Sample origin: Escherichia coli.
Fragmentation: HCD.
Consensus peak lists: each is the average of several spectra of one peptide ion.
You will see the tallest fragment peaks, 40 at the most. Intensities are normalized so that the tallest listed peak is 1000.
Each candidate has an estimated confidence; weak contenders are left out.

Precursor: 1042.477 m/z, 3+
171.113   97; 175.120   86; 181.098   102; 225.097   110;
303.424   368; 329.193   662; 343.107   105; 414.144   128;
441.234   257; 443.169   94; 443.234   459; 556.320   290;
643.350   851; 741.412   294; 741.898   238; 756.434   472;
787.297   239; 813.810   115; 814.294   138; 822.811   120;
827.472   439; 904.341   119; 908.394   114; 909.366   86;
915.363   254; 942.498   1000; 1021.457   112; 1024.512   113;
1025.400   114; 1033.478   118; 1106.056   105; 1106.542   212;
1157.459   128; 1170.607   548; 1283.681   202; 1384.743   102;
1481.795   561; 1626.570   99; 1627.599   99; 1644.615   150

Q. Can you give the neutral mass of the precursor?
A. Neutral mass: 3124.409 Da; formula: (m/z − 1.00728) × 3.

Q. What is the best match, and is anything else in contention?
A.
#1 SHW[Dioxidation]SEQQQNNDNGSPTLEVDALSLNPGR | almost certain

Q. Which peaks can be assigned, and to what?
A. 175.120 -> y1+ +R, 329.193 -> y3+ +PG, 443.234 -> y4+ +N, 556.320 -> y5+ +L, 643.350 -> y6+ +S, 756.434 -> y7+ +L, 827.472 -> y8+ +A, 942.498 -> y9+ +D, 1170.607 -> y11+ +EV, 1283.681 -> y12+ +L, 1384.743 -> y13+ +T, 1481.795 -> y14+ +P, 225.097 -> b2+ +SH, 443.169 -> b3+ +W[Dioxidation], 787.297 -> b6+ +SEQ, 915.363 -> b7+ +Q, 1157.459 -> b9+ +QN, 1644.615 -> b14+, 822.811 -> b14++, 1033.478 -> y20-NH3++, 1025.400 -> b8-H2O+, 1627.599 -> b14-NH3+, 813.810 -> b14-H2O++, 814.294 -> b14-NH3++, 441.234 -> PTLE internal